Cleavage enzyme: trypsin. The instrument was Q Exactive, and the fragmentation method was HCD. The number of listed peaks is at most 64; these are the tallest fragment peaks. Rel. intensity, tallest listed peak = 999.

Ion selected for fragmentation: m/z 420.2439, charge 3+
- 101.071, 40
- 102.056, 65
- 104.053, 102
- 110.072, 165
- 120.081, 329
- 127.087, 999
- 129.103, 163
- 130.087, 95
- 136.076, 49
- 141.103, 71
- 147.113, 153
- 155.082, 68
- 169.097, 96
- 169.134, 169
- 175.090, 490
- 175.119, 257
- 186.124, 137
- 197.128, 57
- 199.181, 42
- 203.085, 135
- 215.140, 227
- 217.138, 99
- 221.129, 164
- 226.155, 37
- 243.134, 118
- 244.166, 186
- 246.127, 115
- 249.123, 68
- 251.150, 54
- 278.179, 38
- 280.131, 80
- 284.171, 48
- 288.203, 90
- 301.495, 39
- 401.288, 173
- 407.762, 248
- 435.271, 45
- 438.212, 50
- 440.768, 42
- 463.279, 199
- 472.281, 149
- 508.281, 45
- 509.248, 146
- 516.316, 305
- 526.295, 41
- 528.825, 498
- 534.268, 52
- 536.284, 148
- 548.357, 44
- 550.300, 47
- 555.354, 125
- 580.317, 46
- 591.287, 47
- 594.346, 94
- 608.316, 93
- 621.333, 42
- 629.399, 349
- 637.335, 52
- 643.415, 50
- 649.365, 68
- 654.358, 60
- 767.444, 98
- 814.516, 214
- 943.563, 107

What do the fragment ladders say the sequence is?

Given a precursor m/z of 420.2439 and a charge of 3+, the neutral mass equals 1257.710 Da.

Start at 19.018 (water plus a proton) and follow the y series from the C-terminus:
y1 175.119: +156.101 = R
y2 288.203: +113.084 = L/I
y3 401.288: +113.085 = L/I
y4 516.316: +115.028 = D
y5 629.399: +113.083 = L/I
y6 814.516: +185.117 = K(+57.02)
y7 943.563: +129.047 = E
Gap from the last y ion to MH+: 315.15 = a stretch of undetermined residues

So far the sequence reads [315.15]EK(+57.02)LDLLR, with masses in place of the unread parts. Leu and Ile weigh the same, so both are written L.

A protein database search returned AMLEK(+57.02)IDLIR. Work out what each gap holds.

The gap of 315.15 is AML, calculated 315.162.
Total: 1257.711 Da calculated, 1257.710 Da from the precursor.

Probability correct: 0.90
Fragment matches: y8++ (528.825), a2 (175.090), y5 (629.399), y4 (516.316), y1 (175.119), y6++ (407.762), y6 (814.516), y7-H2O++ (463.279), y3 (401.288), y7++ (472.281), b2 (203.085), y7 (943.563), imm(M) (104.053), y9++ (594.346), y2 (288.203), imm(E) (102.056)